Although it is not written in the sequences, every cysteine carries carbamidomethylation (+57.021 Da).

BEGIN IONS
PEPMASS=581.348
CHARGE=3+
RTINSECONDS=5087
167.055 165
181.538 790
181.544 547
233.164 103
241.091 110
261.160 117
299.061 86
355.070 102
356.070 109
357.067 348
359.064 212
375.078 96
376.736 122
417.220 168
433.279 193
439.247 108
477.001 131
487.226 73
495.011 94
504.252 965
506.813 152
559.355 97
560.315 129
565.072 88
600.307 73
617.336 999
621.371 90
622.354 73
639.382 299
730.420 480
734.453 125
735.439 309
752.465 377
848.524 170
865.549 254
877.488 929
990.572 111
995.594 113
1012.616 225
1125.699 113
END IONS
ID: QLLGLNLLFLLSQNR
Certainty: very high, 99%
Formula: C80H136N22O21; Calculated monoisotopic mass: 1741.0250 Da; Intensity explained: 64%; Backbone bonds with an ion: 7 of 14; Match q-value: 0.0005; From protein: 26S proteasome non-ATPase regulatory subunit 8 (PSMD8, P48556); Taxon: Homo sapiens; Measured neutral mass: 1741.022 Da
Assigned peaks: y5 at 617.34, y4 at 504.25, y7 at 877.49, y6 at 730.42, b7 at 752.47, b7-NH3 at 735.44, b6 at 639.38, b8 at 865.55, b9 at 1012.62, b8-NH3 at 848.52, y3 at 417.22, b7-H2O at 734.45, internal LF at 261.16, b9-NH3 at 995.59, b10 at 1125.70, y8 at 990.57, y7++ at 439.25, internal LF-CO at 233.16, b6-H2O at 621.37, b6-NH3 at 622.35, y4-NH3 at 487.23, y5-NH3 at 600.31

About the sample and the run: Sample organism: Homo sapiens. Sample details: treatment: in situ SDA crosslinking with UV; fraction: SEC fraction 7. The peptides come from proteins digested with trypsin. The experiment used Orbitrap Eclipse as its mass spectrometer.